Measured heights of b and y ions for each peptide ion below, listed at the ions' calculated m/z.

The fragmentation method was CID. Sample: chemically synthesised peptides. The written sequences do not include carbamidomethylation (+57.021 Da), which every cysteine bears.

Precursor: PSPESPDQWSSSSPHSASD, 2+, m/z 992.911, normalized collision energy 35
- (900.87 100) y17^2
- (926.39 49) b18^2
- (961.39 37) y10
- (874.35 29) y9
- (1487.60 20) y14
- (882.88 18) b17^2
- (613.26 15) y6
- (710.30 14) b7
- (1147.47 12) y11
- (787.32 11) y8
- (803.84 11) b15^2
- (944.39 10) y18^2
- (1574.64 10) y15
- (838.36 9) b8
- (1275.52 9) y12
- (498.22 7) b5
- (1024.44 7) b9
- (1372.57 7) b13
- (700.29 6) y7
- (847.36 6) b16^2
- (516.20 5) y5
- (411.19 4) b4
- (1111.47 4) b10
- (1285.53 4) b12
- (595.27 3) b6
- (1198.50 3) b11
- (1469.62 3) b14
- (744.31 2) y14^2
- (1390.55 2) y13
- (481.20 1) y10^2
- (1800.73 1) y17

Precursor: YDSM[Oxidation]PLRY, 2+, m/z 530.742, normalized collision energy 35
- (548.32 100) y4
- (440.21 78) b7^2
- (513.16 69) b4
- (782.39 50) y6
- (879.40 40) b7
- (182.08 28) y1
- (279.10 25) b2
- (338.18 23) y2
- (391.70 23) y6^2
- (449.21 15) y7^2
- (695.35 13) y5
- (366.13 10) b3
- (723.30 9) b6
- (348.18 7) y5^2
- (451.27 6) y3
- (897.41 6) y7
- (610.22 3) b5

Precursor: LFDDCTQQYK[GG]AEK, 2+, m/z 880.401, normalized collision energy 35
- (823.86 100) y12^2
- (752.39 99) y5
- (750.33 83) y11^2
- (589.33 78) y4
- (1008.51 59) y7
- (1109.56 59) y8
- (347.19 54) y3
- (1269.59 52) y9
- (1413.61 45) b10
- (692.81 37) y10^2
- (1171.47 22) b9
- (635.30 21) y9^2
- (1484.65 20) b11
- (1499.64 20) y11
- (1384.62 19) y10
- (491.21 17) b4
- (1613.69 16) b12
- (807.35 15) b12^2
- (276.16 9) y2
- (376.19 9) b3
- (651.24 9) b5
- (742.83 6) b11^2
- (707.31 3) b10^2
- (261.16 2) b2
- (555.28 2) y8^2

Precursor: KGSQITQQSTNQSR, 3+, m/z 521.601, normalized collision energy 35
- (504.25 100) y4
- (692.33 43) y6
- (514.30 40) b5
- (605.30 31) y5
- (479.75 27) b9^2
- (581.79 21) y10^2
- (436.24 20) b8^2
- (820.39 20) y7
- (717.85 18) y13^2
- (410.70 14) y7^2
- (372.21 12) b7^2
- (651.33 12) b12^2
- (743.40 12) b7
- (262.15 11) y2
- (474.73 11) y8^2
- (615.35 11) b6
- (401.21 10) b4
- (390.21 8) y3
- (346.67 7) y6^2
- (175.12 5) y1
- (871.46 5) b8
- (694.84 4) b13^2
- (186.12 3) b2
- (587.30 3) b11^2
- (201.11 2) b4^2
- (308.18 2) b6^2
- (530.28 2) b10^2
- (645.82 2) y11^2
- (257.65 1) b5^2
- (303.15 1) y5^2

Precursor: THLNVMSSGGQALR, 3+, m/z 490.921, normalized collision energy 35
- (601.34 100) y6
- (544.32 75) y5
- (775.41 75) y8
- (388.21 69) y8^2
- (565.31 69) b5
- (648.82 50) b13^2
- (344.69 44) y7^2
- (592.28 44) b12^2
- (696.35 44) b6
- (348.68 38) b6^2
- (464.22 38) b9^2
- (359.24 31) y3
- (392.19 31) b7^2
- (556.76 31) b11^2
- (688.37 31) y7
- (288.20 25) y2
- (435.71 25) b8^2
- (783.38 19) b7
- (175.12 12) y1
- (301.17 12) y6^2
- (453.73 12) y9^2
- (870.41 6) b8

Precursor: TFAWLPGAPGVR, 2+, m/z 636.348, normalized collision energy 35
- (653.37 100) y7
- (619.32 49) b5
- (766.46 21) y8
- (506.24 11) b4
- (428.26 9) y4
- (844.44 8) b8
- (952.54 8) y9
- (1023.57 7) y10
- (320.16 5) b3
- (512.29 3) y10^2
- (249.12 2) b2
- (556.32 2) y6
- (716.38 2) b6
- (499.30 1) y5

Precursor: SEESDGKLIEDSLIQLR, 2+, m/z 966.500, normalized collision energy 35
- (1086.62 100) y9
- (1199.70 100) y10
- (729.46 91) y6
- (973.53 56) y8
- (844.49 45) y7
- (846.38 42) b8
- (1203.54 42) b11
- (858.46 36) y15^2
- (1384.82 27) y12
- (692.91 26) y12^2
- (922.98 25) y16^2
- (793.94 24) y14^2
- (733.30 15) b7
- (1088.51 13) b10
- (1516.74 13) b14
- (416.26 12) y3
- (529.35 11) y4
- (642.43 10) y5
- (1757.88 9) b16
- (548.18 8) b5
- (750.43 8) y13^2
- (959.47 8) b9
- (1327.79 7) y11
- (1403.65 7) b13
- (664.40 6) y11^2
- (1499.84 6) y13
- (605.20 3) b6
- (1290.57 3) b12
- (1586.87 3) y14
- (1644.80 3) b15
- (346.12 2) b3
- (487.27 2) y8^2
- (645.79 2) b12^2
- (758.87 2) b14^2
- (879.44 2) b16^2
- (288.20 1) y2

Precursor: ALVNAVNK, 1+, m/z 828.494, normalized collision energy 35
- (469.28 100) b5
- (568.35 58) b6
- (644.37 41) y6
- (545.30 38) y5
- (360.22 30) y3
- (431.26 29) y4
- (261.16 21) y2
- (682.39 18) b7
- (398.24 10) b4
- (284.20 3) b3
- (757.46 3) y7

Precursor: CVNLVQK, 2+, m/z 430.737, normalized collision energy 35
- (601.37 100) y5
- (374.24 26) y3
- (260.11 23) b2
- (487.32 19) y4
- (275.17 10) y2
- (586.30 10) b5
- (714.36 10) b6
- (147.11 9) y1
- (700.44 3) y6
- (350.72 2) y6^2
- (301.19 1) y5^2

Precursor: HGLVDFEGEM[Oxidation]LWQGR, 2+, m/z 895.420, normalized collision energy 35
- (1268.57 100) y10
- (522.27 95) b5
- (992.46 93) y8
- (1383.60 86) y11
- (798.38 70) b7
- (546.28 46) y4
- (407.24 45) b4
- (1121.50 45) y9
- (1482.67 44) y12
- (669.34 38) b6
- (806.40 35) y6
- (984.44 31) b9
- (659.36 30) y5
- (308.17 29) b3
- (360.20 29) y3
- (1595.75 28) y13
- (1430.64 21) b12
- (1244.56 20) b11
- (1652.77 17) y14
- (1558.70 13) b13
- (1131.48 12) b10
- (935.44 10) y7
- (826.89 8) y14^2
- (808.36 5) b14^2
- (715.82 4) b12^2
- (741.84 4) y12^2
- (692.30 3) y11^2
- (1615.72 3) b14
- (496.73 2) y8^2
- (566.24 2) b10^2
- (634.79 2) y10^2
- (428.20 1) b8^2
- (492.72 1) b9^2

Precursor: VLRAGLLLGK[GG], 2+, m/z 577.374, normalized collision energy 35
- (836.57 100) b8
- (318.18 65) y2
- (723.49 48) b7
- (431.26 35) y3
- (261.16 33) y1
- (893.59 27) b9
- (610.40 20) b6
- (544.35 17) y4
- (369.26 11) b3
- (785.49 7) y7
- (941.59 6) y8
- (440.30 5) b4
- (471.30 5) y8^2
- (497.32 4) b5
- (527.84 4) y9^2
- (657.43 3) y5
- (714.45 3) y6

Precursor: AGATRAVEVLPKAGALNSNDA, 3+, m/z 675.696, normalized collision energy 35
- (968.55 100) b10
- (484.78 78) b10^2
- (911.00 71) b19^2
- (753.44 70) b16^2
- (810.47 65) b17^2
- (855.47 65) b9
- (632.87 59) b13^2
- (1057.53 56) y11
- (428.24 51) b9^2
- (520.20 44) y5
- (661.38 41) b14^2
- (529.27 38) y11^2
- (633.28 33) y6
- (853.98 33) b18^2
- (627.36 25) b7
- (756.40 24) b8
- (862.97 22) y17^2
- (784.92 20) y16^2
- (597.35 18) b12^2
- (832.38 18) y9
- (528.29 16) b6
- (585.81 14) y12^2
- (635.34 14) y13^2
- (749.40 11) y15^2
- (406.16 10) y4
- (696.90 10) b15^2
- (533.31 9) b11^2
- (761.34 9) y8
- (913.49 9) y18^2
- (378.70 6) b8^2
- (704.32 6) y7
- (960.47 6) y10
- (699.86 5) y14^2
- (949.01 5) y19^2
- (205.08 3) y2
- (314.18 3) b7^2
- (319.12 3) y3
- (1170.61 3) y12
- (301.15 1) b4
- (457.25 1) b5
- (480.74 1) y10^2
- (977.52 1) y20^2
- (1065.61 1) b11

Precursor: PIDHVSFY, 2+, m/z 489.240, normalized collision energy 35
- (796.40 100) b7
- (649.33 73) b6
- (329.15 69) y2
- (562.30 60) b5
- (182.08 54) y1
- (398.70 37) b7^2
- (767.34 22) y6
- (463.23 21) b4
- (325.17 19) b6^2
- (416.18 15) y3
- (281.65 8) b5^2
- (515.25 6) y4
- (211.14 4) b2
- (326.17 4) b3
- (880.42 4) y7
- (652.31 2) y5
- (326.66 1) y5^2